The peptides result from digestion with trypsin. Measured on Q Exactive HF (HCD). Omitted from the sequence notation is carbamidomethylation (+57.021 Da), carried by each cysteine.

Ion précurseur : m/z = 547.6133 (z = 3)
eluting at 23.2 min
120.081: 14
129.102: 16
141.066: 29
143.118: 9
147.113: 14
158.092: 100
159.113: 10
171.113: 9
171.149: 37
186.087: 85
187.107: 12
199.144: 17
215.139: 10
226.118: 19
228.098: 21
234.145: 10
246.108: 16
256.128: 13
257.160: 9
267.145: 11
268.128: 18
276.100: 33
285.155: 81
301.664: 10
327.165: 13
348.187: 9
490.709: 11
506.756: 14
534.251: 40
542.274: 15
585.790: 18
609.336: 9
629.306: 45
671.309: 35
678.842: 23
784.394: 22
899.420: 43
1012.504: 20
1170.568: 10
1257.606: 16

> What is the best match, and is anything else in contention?
1. NAVVSSAIDLHGENSK, probability 99%

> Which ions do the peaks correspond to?
158.092 a2 | 186.087 b2 | 285.155 b3 | 629.306 y12++ | 899.420 y8 | 534.251 y5 | 171.149 internal-VV-CO | 671.309 y6 | 678.842 y13++ | 784.394 y7 | 228.098 internal-SSA-H2O | 1012.504 y9 | 585.790 y11++ | 268.128 b3-NH3 | 199.144 internal-VV | 129.102 y1-H2O | 246.108 internal-SSA | 1257.606 y12 | 542.274 y10++ | 147.113 y1 | 506.756 y9++ | 187.107 internal-VS | 267.145 b3-H2O | 1170.568 y11 | 234.145 y2 | 159.113 internal-VS-CO | 348.187 y3 | 257.160 a3 | 143.118 internal-AV-CO | 171.113 internal-AV

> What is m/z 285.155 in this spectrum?
The peak at m/z 285.155 is assigned to b3, which represents the first 3 residues (NAV), charge 1+.

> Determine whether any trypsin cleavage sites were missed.
No, none.

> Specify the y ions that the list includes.
y1, y2, y3, y5, y6, y7, y8, y9, y10, y11, y12 and y13.

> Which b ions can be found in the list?
b2 and b3.